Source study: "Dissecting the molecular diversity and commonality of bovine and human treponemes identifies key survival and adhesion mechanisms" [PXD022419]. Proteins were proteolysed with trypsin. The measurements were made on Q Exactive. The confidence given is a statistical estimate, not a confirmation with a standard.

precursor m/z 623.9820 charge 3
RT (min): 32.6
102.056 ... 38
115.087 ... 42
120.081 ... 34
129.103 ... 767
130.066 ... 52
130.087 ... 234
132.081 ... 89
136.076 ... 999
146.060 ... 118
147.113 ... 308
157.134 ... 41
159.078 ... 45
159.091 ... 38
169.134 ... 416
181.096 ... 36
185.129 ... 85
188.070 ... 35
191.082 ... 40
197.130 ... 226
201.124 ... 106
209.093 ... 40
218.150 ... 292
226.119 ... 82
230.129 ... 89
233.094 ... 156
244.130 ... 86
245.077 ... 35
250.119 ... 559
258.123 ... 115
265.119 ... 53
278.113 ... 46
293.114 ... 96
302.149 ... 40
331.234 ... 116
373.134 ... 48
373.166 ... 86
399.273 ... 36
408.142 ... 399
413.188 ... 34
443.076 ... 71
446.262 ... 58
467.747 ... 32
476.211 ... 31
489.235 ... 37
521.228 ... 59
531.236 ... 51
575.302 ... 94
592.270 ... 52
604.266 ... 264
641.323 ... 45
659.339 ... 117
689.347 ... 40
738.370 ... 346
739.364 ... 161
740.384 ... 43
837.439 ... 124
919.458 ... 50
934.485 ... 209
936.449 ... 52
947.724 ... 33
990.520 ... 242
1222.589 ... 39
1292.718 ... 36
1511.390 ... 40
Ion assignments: 147.113: y1+ +K; 218.150: y2+ +A; 331.234: y3+ +I; 446.262: y4+ +D; 575.302: y5+ +E; 738.370: y6+ +Y; 837.439: y7+ +V; 934.485: y8+ +P; 467.747: y8++; 278.113: b2+ +NY; 521.228: b4+ +KD; 936.449: b8+; 129.103: y1-H2O+; 130.087: y1-NH3+; 201.124: y2-NH3+; 250.119: a2+; 157.134: internal-IA-CO; 159.078: internal-TG; 169.134: internal-PV-CO; 185.129: internal-IA; 197.130: internal-PV; 244.130: internal-KD; 245.077: internal-ED; 265.119: internal-YE-CO; 293.114: internal-YE; 408.142: internal-YED; 489.235: internal-EPVY; 604.266: internal-PVYED; 102.056: imm E; 136.076: imm Y
Proposed sequence: NYKDKTGEPVYEDIAK 0.99
Molecular formula: C83H128N20O29; Calculated monoisotopic mass: 1868.9156 Da; Explained intensity: 73%; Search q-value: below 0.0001; From protein: Cytoplasmic filament protein A (cfpA, Q9RR47); Protein positions: 453-468